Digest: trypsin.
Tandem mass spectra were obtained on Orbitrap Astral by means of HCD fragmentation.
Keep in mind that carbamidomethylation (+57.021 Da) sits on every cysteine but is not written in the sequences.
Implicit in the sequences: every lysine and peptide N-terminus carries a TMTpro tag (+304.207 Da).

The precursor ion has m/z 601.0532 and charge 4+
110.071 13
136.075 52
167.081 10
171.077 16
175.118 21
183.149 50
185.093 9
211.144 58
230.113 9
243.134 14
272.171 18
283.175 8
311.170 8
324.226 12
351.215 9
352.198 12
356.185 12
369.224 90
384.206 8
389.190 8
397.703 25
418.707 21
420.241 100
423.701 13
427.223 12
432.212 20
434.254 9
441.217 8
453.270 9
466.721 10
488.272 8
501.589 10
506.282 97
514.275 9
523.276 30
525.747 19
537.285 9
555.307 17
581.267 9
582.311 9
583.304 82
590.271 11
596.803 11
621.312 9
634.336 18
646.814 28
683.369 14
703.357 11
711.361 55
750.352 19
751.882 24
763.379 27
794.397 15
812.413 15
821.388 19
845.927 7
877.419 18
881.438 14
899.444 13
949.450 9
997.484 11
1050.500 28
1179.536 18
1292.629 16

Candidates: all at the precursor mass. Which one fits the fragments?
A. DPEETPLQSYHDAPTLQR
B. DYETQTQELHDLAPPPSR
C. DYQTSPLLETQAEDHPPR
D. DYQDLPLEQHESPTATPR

C, DYQTSPLLETQAEDHPPR. Count the b and y ions that match: 3 for A, 4 for B, 23 for C and 6 for D.

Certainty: 0.99
Ion assignments:
110.071 → H immonium
136.075 → Y immonium
167.081 → internal SP-H2O
175.118 → y(1)+
183.149 → internal PL-CO
185.093 → internal SP
211.144 → internal PL
230.113 → internal QT
243.134 → internal LE
272.171 → y(2)+
324.226 → internal PLL
351.215 → y(3)-H2O+
352.198 → y(3)-NH3+
369.224 → y(3)+
420.241 → b(1)+
453.270 → internal PLLE
466.721 → y(8)-NH3++
488.272 → y(4)-H2O+
501.589 → y(13)+++
506.282 → y(4)+
525.747 → y(9)++
555.307 → a(2)+
581.267 → y(10)-H2O++
583.304 → b(2)+
590.271 → y(10)++
596.803 → precursor-NH3++++
621.312 → y(5)+
646.814 → y(11)++
683.369 → a(3)+
703.357 → y(12)++
711.361 → b(3)+
750.352 → y(6)+
751.882 → y(13)++
794.397 → b(4)-H2O+
812.413 → b(4)+
821.388 → y(7)+
845.927 → y(15)++
881.438 → b(5)-H2O+
899.444 → b(5)+
949.450 → y(8)+
1050.500 → y(9)+
1179.536 → y(10)+
1292.629 → y(11)+